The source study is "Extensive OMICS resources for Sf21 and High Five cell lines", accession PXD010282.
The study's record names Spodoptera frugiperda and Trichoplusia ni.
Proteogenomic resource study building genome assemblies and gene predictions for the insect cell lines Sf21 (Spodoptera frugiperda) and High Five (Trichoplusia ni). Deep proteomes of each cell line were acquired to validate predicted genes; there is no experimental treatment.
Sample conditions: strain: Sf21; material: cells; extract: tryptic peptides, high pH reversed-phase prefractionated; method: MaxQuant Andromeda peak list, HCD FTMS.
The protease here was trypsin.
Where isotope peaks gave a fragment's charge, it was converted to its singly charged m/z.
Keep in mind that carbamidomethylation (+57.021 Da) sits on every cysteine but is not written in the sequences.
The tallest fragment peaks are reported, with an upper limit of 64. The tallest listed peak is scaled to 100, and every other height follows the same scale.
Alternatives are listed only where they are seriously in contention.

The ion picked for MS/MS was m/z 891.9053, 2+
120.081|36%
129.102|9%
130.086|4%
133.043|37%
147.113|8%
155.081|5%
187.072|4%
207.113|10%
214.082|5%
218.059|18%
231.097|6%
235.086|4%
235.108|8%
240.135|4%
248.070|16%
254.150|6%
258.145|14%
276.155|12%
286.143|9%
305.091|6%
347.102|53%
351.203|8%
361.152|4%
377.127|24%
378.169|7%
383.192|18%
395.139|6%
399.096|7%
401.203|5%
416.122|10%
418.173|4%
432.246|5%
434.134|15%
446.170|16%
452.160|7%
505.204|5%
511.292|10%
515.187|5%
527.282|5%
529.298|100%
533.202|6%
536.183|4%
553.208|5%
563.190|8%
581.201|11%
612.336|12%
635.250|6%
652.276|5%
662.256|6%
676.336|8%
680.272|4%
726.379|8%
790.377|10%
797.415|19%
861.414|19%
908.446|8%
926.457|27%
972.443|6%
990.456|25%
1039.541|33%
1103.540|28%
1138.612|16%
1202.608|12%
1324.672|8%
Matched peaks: y1 +K 147.113, y2 +E 276.155, y4 +GV 432.246, y5 +P 529.298, y6 +M(ox) 676.336, y7 +N 790.377, y8 +A 861.414, y9 +E 990.456, y10 +I 1103.540, y11 +V 1202.608, b2 +FS 235.108, b3 +C 395.139, b4 +G 452.160, b5 +E 581.201, b6 +V 680.272, y1-H2O 129.102, y1-NH3 130.086, y2-H2O 258.145, y5-H2O 511.292, y6-CH4SO 612.336, y7-CH4SO 726.379, y8-CH4SO 797.415, y9-CH4SO 926.457, y9-H2O 972.443, y10-CH4SO 1039.541, y11-CH4SO 1138.612, y13-CH4SO 1324.672, b3-H2O 377.127, b5-H2O 563.190, b6-H2O 662.256, a2 207.113, a5 553.208, a6 652.276, int. PG 155.081, int. GE 187.072, int. CG 218.059, int. SC 248.070, int. PGV 254.150, int. SCG 305.091, int. CGE 347.102, int. PGVE 383.192, int. SCGE 434.134, int. CGEV 446.170, Imm-F 120.081, Imm-C(cam) 133.043
Likeliest peptide: FSCGEVIEANM(ox)PGVEK
ID confidence: confident, 99%
Mods: oxidation on M11 | Monoisotopic mass: 1781.7964 Da | Intensity explained: 87% | Bonds covered: 13 of 15 | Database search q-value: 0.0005 | Neutral mass: 1781.796 Da